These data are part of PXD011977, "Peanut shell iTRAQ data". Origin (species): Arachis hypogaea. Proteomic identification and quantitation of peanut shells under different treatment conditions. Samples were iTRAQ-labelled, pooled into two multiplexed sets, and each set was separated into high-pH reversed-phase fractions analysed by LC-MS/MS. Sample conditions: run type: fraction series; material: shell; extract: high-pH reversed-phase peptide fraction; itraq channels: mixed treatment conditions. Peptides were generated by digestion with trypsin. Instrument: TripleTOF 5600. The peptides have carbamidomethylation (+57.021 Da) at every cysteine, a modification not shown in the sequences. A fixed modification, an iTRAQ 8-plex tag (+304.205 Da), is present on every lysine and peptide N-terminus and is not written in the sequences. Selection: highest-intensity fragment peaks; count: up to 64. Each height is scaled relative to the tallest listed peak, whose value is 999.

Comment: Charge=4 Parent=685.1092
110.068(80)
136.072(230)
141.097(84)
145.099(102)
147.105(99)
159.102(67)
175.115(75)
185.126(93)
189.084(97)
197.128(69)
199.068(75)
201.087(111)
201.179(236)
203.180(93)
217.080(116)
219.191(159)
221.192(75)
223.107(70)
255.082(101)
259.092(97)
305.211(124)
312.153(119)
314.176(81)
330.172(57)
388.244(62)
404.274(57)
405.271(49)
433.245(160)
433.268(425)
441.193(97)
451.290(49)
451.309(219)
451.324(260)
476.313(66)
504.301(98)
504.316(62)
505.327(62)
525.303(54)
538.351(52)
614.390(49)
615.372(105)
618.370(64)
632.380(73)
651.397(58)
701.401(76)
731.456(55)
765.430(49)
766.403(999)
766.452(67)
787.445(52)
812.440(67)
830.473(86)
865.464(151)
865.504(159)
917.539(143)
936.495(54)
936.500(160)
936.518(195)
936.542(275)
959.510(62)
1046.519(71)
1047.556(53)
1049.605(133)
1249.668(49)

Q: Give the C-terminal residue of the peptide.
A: Lysine, K.

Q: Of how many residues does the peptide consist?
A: The peptide is 19 residues long.

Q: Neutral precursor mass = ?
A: Subtract 1.00728 from the m/z and multiply the result by 4: 2736.408 Da.

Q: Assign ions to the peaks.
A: 451.32 y_1 | 614.39 y_2 | 701.40 y_3 | 959.51 y_5 | 1046.52 y_6 | 433.27 b_1 | 504.30 b_2 | 766.40 b_4 | 865.46 b_5 | 936.52 b_6 | 1049.61 b_7 | 1249.67 b_9 | 812.44 y_4-H2O | 405.27 a_1 | 476.31 a_2 | 305.21 cleaved tag

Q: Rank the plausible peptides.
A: QAFDVAIAELDTLSEESYK, probability 0.99

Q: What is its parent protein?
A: 14-3-3 domain-containing protein (Ahy_B03g061710, A0A444ZRX6), residues 201 to 219; number of other genes with the same peptide: 1.